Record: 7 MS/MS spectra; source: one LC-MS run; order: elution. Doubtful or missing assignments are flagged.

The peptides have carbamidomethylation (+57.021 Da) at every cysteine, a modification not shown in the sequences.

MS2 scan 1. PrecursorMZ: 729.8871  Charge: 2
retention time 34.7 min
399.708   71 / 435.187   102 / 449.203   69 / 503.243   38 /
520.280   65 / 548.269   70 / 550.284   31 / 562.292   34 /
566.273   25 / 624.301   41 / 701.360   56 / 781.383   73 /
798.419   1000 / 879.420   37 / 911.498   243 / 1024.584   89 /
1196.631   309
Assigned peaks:
* 399.708 = y7^2
* 435.187 = b4
* 449.203 = int(YGDI)
* 520.280 = a5
* 548.269 = b5
* 624.301 = int(PPNLSD)
* 701.360 = y6
* 781.383 = y7-NH3
* 798.419 = y7
* 911.498 = y8
* 1024.584 = y9
* 1196.631 = y11
Best hit: VYGDIIPPNLSDR
ID confidence: probable, 90%

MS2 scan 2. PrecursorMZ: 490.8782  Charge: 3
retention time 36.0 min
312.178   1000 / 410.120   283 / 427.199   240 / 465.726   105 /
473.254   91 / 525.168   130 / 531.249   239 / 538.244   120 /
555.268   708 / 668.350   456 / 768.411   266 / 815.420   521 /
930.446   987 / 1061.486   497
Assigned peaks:
* 312.178 = y2
* 465.726 = y7^2
* 525.168 = int(DYMD)
* 531.249 = y8^2
* 538.244 = y4-NH3
* 555.268 = y4
* 668.350 = y5
* 815.420 = y6
* 930.446 = y7
* 1061.486 = y8
Best hit: MDYMDFIQDHR
ID confidence: confident, 99%

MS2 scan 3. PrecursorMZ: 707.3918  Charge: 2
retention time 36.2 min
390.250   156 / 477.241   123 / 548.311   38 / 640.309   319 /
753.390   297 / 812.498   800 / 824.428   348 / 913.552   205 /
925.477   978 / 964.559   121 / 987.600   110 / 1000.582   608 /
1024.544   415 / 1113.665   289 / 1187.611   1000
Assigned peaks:
* 477.241 = y5
* 640.309 = y6
* 753.390 = y7
* 824.428 = y8
* 925.477 = y9
* 1024.544 = y10
* 1187.611 = y11
Best hit: LIYVTALYSGTGR
ID confidence: confident, 99%

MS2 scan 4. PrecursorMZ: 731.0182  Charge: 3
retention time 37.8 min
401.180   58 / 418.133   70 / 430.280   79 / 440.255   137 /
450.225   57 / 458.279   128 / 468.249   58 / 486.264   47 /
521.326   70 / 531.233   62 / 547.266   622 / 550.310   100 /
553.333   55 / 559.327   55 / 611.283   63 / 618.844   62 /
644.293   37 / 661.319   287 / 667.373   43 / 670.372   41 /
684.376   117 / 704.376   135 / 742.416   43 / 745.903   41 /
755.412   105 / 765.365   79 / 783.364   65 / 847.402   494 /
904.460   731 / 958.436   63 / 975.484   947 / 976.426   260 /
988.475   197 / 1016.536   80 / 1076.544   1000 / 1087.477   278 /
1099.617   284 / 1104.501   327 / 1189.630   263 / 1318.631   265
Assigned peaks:
* 440.255 = b5-H2O
* 450.225 = y4
* 547.266 = y5
* 553.333 = b6-H2O
* 644.293 = y6-NH3
* 661.319 = y6
* 667.373 = b7-H2O
* 742.416 = b8
* 847.402 = y7
* 958.436 = y8-H2O
* 976.426 = y8
* 988.475 = b10
* 1087.477 = y9-NH3
* 1104.501 = y9
Best hit: TVSGIINGMDVQEWNPSTDK
ID confidence: probable, 90%

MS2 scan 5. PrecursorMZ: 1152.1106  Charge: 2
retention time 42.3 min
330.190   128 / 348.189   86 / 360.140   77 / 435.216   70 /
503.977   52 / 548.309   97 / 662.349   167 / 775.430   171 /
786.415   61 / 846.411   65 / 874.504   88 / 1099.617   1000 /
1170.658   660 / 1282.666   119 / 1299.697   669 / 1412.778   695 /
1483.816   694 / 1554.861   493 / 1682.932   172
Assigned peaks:
* 348.189 = b3
* 435.216 = y4
* 548.309 = y5
* 662.349 = y6
* 775.430 = y7
* 874.504 = y8
* 1099.617 = y10
* 1170.658 = y11
* 1282.666 = y12-NH3
* 1299.697 = y12
* 1412.778 = y13
* 1483.816 = y14
* 1554.861 = y15
* 1682.932 = y16
Best hit: FSLLCQAALEAPQVLNLNSSK
ID confidence: confident, 99%

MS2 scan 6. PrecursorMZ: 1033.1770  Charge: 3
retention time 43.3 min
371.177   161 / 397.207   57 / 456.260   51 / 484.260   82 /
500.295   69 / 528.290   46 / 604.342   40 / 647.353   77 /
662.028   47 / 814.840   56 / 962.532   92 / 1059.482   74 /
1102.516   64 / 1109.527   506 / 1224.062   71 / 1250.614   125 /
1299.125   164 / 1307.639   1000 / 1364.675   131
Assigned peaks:
* 371.177 = b3
* 397.207 = int(LPGE)
* 484.260 = b4
* 647.353 = y5
* 962.532 = y8
* 1059.482 = b18-H2O^2
* 1109.527 = y18^2
* 1299.125 = y22-NH3^2
* 1307.639 = y22^2
Best hit: LPCLPGELPSYNDWENHLTTIFPEVR
ID confidence: possible, 60%

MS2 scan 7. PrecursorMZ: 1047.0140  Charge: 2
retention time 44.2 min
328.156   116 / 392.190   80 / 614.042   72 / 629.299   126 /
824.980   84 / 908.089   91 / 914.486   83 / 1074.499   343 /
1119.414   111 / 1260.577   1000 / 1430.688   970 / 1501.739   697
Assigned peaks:
* 629.299 = y6
* 914.486 = y9
* 1074.499 = y10
* 1260.577 = y11
* 1430.688 = y13
* 1501.739 = y14
Best hit: YLDSLAGLWCTALGGNEPR
ID confidence: probable, 90%

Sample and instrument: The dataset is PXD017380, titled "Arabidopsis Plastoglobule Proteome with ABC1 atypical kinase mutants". The sample was sourced from Arabidopsis thaliana. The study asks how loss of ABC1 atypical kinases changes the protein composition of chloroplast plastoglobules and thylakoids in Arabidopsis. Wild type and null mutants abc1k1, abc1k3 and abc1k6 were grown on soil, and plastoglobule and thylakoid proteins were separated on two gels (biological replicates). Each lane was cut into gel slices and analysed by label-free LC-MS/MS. Sample conditions: strain: Col-0; time: 2.5 weeks growth; medium: soil, 16 hour photoperiod. Peptides were produced with trypsin as the protease. For these measurements the instrument was Q Exactive.